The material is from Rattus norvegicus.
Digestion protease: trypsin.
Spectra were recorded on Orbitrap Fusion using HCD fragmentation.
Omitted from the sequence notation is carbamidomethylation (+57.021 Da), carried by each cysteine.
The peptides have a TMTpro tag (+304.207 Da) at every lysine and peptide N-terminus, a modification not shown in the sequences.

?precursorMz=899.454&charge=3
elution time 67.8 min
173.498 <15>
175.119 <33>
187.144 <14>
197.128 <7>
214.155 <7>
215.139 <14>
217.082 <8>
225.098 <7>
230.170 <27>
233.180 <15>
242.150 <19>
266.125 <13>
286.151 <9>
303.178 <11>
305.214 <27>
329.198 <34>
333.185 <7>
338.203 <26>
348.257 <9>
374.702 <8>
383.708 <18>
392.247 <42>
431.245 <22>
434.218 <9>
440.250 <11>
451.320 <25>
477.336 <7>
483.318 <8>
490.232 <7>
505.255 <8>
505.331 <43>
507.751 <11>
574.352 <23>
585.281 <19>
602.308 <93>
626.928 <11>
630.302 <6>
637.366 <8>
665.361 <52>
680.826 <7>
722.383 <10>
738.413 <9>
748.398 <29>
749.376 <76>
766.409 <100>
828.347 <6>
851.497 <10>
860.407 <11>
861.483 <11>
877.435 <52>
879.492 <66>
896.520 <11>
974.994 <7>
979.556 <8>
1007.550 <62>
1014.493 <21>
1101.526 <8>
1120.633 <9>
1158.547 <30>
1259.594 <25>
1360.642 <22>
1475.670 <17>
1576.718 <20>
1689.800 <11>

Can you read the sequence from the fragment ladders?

Precursor m/z 899.454 at 3+ works out to 2695.340 Da neutral mass.

y series from the C-terminal end, starting value H2O + H+ (19.018):
y1 175.119: +156.101 = R
y2 303.178: +128.059 = Q
y3 434.218: +131.040 = M
y4 505.255: +71.037 = A
y5 602.308: +97.053 = P
y6 749.376: +147.068 = F
y7 877.435: +128.059 = Q
y8 1014.493: +137.058 = H
y9 1101.526: +87.033 = S
y10 1158.547: +57.021 = G
y11 1259.594: +101.047 = T
y12 1360.642: +101.048 = T
y13 1475.670: +115.028 = D
y14 1576.718: +101.048 = T
y15 1689.800: +113.082 = L/I
The gap from the last y ion to the whole peptide (MH+) is 1006.55, which corresponds to a stretch of undetermined residues

For the b series, read from the N-terminus and start from a proton (1.007):
b1 392.247: +391.240 = S with the terminal +304.21
b2 505.331: +113.084 = L/I
b3 665.361: +160.030 = C(+57.02)
b4 766.409: +101.048 = T
b5 879.492: +113.083 = L/I
b6 1007.550: +128.058 = Q
b7 1120.633: +113.083 = L/I

Answer: the peptide is SICTLQITDTTGSHQFPAMQR, with calculated mass 2695.338 Da. These steps cannot tell L from I.

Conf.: 0.99
Fragment ions: y1+ 175.119, internal TL-CO 187.144, internal TL-H2O 197.128, internal LQ-CO 214.155, internal TL 215.139, internal TD 217.082, internal SH 225.098, internal LQ 242.150, internal HQ 266.125, y2-NH3+ 286.151, y2+ 303.178, cleaved tag 305.214, b1+ 392.247, y3+ 434.218, a2+ 477.336, y4+ 505.255, b2+ 505.331, y8++ 507.751, y5-NH3+ 585.281, y5+ 602.308, y11++ 630.302, a3+ 637.366, b3+ 665.361, y12++ 680.826, a4+ 738.413, b4-H2O+ 748.398, y6+ 749.376, b4+ 766.409, a5+ 851.497, y7-NH3+ 860.407, b5-H2O+ 861.483, y7+ 877.435, b5+ 879.492, a6+ 979.556, b6+ 1007.550, y8+ 1014.493, y9+ 1101.526, b7+ 1120.633, y10+ 1158.547, y11+ 1259.594, y12+ 1360.642, y13+ 1475.670, y14+ 1576.718, y15+ 1689.800